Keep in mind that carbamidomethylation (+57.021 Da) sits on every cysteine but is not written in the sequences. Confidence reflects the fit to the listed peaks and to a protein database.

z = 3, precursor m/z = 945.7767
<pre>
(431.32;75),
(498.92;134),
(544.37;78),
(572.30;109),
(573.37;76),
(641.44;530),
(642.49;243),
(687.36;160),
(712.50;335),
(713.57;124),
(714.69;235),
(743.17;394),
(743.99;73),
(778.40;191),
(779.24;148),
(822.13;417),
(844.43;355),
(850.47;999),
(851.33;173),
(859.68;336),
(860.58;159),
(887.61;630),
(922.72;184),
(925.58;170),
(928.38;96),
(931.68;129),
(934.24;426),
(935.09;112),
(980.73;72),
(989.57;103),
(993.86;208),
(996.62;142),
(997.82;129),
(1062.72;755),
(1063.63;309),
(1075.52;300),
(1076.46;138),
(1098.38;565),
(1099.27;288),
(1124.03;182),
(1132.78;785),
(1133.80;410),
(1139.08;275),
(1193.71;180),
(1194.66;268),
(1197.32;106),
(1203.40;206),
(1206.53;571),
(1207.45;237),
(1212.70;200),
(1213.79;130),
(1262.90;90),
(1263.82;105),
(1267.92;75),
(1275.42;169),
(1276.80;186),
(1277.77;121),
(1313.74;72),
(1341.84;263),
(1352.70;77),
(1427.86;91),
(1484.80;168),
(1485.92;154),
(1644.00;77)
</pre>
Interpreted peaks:
431.32 → y3
498.92 → y8 2+
572.30 → b5
641.44 → y5
642.49 → y5 M+1
687.36 → b6
712.50 → y6
713.57 → y6 M+1
714.69 → y13 2+
743.17 → y14 2+
778.40 → y15 2+
822.13 → y16 2+
850.47 → b7
851.33 → b7 M+1
859.68 → y7
860.58 → y7 M+1
887.61 → y17 2+
993.86 → y19 2+
996.62 → y8
1062.72 → b20 2+
1075.52 → y20 2+
1098.38 → b21 2+
1132.78 → y21 2+
1193.71 → b10
1197.32 → y22-H2O 2+
1203.40 → b23 2+
1206.53 → y22 2+
1212.70 → y10
1213.79 → y10 M+1
1267.92 → b24-H2O 2+
1276.80 → b24 2+
1313.74 → y11
1352.70 → y12-H2O
1427.86 → y13
1484.80 → y14
1485.92 → y14 M+1
Likeliest peptide: ASEHFDYVLMSAGGGTSEHFAPLFEK[Label:13C(6)15N(2)] (99%)
PTMs: a heavy SILAC label on K26 | Calculated mass: 2834.3101 Da | Mass error: -0.7 ppm | Matched intensity: 67% | Organism: Staphylococcus aureus | Order taken from the database: A1-H4, V8-L9, S17-E18, P22-L23, E25-K26

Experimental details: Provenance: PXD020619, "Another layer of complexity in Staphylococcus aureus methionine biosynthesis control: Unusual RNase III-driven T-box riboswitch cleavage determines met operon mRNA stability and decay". The sample was taken from Staphylococcus aureus subsp. aureus str. Newman. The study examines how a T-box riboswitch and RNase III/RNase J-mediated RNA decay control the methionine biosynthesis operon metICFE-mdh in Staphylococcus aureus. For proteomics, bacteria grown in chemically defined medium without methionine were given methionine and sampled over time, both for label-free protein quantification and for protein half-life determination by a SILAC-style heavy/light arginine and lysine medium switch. Conditions of this sample: strain: Newman; material: cells; medium: chemically defined medium without methionine; treatment: methionine addition after methionine deprivation; dose: 10 mM methionine. Enzymatic digestion was performed using trypsin. Fragment m/z values are accurate only to about 0.5.